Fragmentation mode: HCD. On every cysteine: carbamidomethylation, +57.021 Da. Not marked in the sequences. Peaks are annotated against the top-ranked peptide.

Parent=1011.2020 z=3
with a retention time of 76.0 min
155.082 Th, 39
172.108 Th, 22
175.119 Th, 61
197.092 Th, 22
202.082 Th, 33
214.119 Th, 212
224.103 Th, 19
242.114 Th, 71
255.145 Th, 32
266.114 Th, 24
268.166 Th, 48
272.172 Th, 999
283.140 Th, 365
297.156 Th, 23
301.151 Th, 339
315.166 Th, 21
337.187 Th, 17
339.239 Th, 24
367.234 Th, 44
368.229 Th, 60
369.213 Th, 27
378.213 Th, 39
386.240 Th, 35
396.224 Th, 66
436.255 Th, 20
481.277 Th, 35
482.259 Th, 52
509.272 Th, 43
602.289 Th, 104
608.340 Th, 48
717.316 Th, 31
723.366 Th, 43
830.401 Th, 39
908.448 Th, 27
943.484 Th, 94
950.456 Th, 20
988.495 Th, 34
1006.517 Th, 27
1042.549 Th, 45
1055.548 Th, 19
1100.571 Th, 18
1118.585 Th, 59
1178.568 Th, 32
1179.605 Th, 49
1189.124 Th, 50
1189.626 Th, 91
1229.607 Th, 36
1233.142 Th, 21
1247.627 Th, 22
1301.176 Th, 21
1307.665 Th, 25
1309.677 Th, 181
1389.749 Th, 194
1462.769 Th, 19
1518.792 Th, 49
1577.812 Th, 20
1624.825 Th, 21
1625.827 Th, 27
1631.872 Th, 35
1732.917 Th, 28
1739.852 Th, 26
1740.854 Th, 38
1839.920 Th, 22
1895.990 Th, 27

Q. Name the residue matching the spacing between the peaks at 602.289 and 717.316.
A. The difference is 115.027, which corresponds to aspartate (D), residue mass 115.027.

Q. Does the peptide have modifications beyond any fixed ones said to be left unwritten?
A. The answer is no.

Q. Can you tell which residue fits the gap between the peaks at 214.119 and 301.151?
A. Delta = 87.032; match: serine (S) (residue mass 87.032).

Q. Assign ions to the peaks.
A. y1+ (175.119); y2+ (272.172); y5+ (602.289); y6+ (717.316); y7+ (830.401); y8+ (943.484); y9+ (1042.549); y10+ (1179.605); y12+ (1389.749); y13+ (1518.792); y14+ (1631.872); y15+ (1732.917); y16+ (1895.990); y18++ (1055.548); y21++ (1189.124); y24++ (1309.677); b2+ (214.119); b3+ (301.151); y2-NH3+ (255.145); b2-NH3+ (197.092); b3-H2O+ (283.140); b4-H2O+ (396.224); b12-H2O+ (1118.585); b16-H2O+ (1624.825); internal PG (155.082); internal NS (202.082); internal PGS-H2O (224.103); internal PGS (242.114); internal LPG (268.166); internal NSL-H2O (297.156); internal NSL (315.166); internal PGLV (367.234); internal PGLVD (482.259); internal PGSPGL (509.272); y21++ 13C (1189.626); b16-H2O+ 13C (1625.827)

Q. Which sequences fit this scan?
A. VNSLPGSPGLVDYTLEPLHVLLDSQDPR
Certainty: high

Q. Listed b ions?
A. b2 and b3.

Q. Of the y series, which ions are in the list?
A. y1, y2, y5, y6, y7, y8, y9, y10, y12, y13, y14, y15, y16, y18, y21 and y24.

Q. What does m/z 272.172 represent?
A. Peak at m/z 272.172, assigned y2+: the last 2 residues (PR), charge 1+.